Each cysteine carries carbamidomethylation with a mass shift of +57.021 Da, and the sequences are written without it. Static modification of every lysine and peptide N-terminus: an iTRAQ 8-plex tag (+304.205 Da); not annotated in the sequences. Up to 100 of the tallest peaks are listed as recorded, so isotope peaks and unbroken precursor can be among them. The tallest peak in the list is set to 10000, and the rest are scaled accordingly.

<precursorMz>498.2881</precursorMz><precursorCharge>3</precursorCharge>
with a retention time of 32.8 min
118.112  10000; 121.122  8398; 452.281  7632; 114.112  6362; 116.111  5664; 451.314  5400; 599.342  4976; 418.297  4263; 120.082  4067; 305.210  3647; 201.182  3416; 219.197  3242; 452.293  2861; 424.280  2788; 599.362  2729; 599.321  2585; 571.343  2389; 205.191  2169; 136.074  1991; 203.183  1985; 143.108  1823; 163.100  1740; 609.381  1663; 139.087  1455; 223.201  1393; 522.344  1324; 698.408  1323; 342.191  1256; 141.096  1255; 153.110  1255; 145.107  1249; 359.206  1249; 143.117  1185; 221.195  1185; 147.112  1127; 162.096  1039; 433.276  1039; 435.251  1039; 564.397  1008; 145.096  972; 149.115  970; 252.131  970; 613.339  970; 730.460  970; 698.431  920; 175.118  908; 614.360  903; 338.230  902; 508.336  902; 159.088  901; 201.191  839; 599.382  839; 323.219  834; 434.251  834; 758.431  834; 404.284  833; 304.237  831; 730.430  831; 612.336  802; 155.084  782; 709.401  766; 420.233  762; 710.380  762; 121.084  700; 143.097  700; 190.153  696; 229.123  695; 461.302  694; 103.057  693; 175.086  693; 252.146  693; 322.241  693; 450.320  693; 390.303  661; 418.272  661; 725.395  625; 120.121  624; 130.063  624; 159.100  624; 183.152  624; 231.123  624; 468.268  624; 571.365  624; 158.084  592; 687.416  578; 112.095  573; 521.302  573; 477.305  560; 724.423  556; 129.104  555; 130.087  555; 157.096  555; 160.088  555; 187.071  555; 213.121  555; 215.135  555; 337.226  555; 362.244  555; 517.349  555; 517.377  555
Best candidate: FFVADSAK (0.98)
Mods: only the fixed ones
Formula: C56[13C]14H109N15[15N]2O18
Calculated monoisotopic mass: 1491.8547 Da
Precursor error: -8.2 ppm
Intensity explained: 40%
Bonds covered: 7 of 7
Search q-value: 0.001
Protein match: Succinate--CoA ligase [ADP-forming] subunit beta, mitochondrial (SUCLG2, A0ABI7W6B3)
Location: 59-66
Residues the ladder does not order: none
Ion assignments: 451.314: y1, 522.344: y2, 609.381: y3, 724.423: y4, 521.302: y7++, 452.281: b1, 599.342: b2, 698.408: b3, 424.280: a1, 571.365: a2, 305.210: tag ion, 114.112: reporter, 116.111: reporter, 118.112: reporter, 120.121: reporter, 121.122: reporter

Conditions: Organism: Felis catus. Recorded for this sample: time: 7 days post-infection. The peptides result from digestion with trypsin. Data were collected on TripleTOF 5600.